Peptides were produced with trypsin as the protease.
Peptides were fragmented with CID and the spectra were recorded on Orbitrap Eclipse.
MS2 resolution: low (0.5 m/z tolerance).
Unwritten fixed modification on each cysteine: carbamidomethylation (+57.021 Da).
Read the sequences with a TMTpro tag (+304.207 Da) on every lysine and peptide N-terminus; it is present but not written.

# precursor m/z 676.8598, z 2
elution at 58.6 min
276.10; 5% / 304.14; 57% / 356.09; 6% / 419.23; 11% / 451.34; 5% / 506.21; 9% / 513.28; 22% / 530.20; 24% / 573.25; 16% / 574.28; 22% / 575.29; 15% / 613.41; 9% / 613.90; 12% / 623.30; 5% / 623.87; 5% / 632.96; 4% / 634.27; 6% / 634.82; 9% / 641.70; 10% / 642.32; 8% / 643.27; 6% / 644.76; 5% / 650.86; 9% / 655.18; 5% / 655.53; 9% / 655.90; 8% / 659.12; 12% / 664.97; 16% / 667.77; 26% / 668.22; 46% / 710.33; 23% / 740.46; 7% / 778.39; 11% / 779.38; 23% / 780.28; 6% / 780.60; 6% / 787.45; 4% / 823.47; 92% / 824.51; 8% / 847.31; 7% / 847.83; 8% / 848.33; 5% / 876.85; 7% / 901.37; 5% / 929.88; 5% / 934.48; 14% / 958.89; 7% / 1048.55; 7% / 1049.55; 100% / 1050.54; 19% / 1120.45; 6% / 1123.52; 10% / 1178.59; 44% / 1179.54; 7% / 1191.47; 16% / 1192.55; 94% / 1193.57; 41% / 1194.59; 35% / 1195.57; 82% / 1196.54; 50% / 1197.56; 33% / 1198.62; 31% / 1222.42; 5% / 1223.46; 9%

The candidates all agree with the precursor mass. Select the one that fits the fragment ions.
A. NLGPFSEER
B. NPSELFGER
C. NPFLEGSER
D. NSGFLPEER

Candidate D: NSGFLPEER. A count of matched b and y ions gives 6 for A, 5 for B, 5 for C and 11 for D.

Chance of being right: 0.99
Peak annotations:
b7 1049.55
b5 823.47
y2 304.14
precursor-H2O++ 668.22
b8 1178.59
y4 530.20
b4 710.33
y4-NH3 513.28
b7 M+1 1050.54
y8 934.48
b1 419.23
b2 506.21
b5 M+1 824.51
y7 847.31
b8 M+1 1179.54